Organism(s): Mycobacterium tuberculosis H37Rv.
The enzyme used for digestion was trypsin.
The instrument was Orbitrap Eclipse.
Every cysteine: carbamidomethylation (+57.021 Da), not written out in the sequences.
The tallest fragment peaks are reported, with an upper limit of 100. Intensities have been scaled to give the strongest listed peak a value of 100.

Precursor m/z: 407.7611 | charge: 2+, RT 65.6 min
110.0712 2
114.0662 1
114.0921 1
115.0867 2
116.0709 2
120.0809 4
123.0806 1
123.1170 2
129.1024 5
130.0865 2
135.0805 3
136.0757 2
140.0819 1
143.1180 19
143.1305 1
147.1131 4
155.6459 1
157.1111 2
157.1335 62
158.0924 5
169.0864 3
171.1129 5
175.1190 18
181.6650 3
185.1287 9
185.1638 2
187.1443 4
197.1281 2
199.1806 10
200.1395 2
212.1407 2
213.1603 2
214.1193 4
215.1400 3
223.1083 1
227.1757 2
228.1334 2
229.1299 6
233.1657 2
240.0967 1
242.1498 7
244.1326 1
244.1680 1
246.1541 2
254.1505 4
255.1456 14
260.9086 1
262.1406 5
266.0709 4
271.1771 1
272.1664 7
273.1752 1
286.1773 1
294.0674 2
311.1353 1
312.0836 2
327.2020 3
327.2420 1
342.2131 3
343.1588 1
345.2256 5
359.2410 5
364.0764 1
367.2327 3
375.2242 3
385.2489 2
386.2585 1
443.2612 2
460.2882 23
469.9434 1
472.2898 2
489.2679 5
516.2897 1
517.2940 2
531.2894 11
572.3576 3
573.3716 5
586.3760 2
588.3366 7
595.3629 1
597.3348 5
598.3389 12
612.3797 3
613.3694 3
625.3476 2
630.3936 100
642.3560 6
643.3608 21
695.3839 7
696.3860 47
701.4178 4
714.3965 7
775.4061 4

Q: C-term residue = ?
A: That is arginine (R).

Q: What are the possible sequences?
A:
#1 AIGITLAR, probability 0.99

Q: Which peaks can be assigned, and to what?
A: y1 (175.1190); y2 (246.1541); y3 (359.2410); y4 (460.2882); y5 (573.3716); y6 (630.3936); b2 (185.1287); b3 (242.1498); y1-NH3 (158.0924); y2-NH3 (229.1299); y3-NH3 (342.2131); y4-NH3 (443.2612); y6-H2O (612.3797); y6-NH3 (613.3694); a2 (157.1335); internal IG-CO (143.1180); internal IG (171.1129); internal IT-CO (187.1443); internal IT-H2O (197.1281); internal IT (215.1400); internal TLA (286.1773)

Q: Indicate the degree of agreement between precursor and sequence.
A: Compared with the calculated m/z (407.7609), the error amounts to +0.5 ppm.

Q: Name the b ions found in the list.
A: b2 and b3.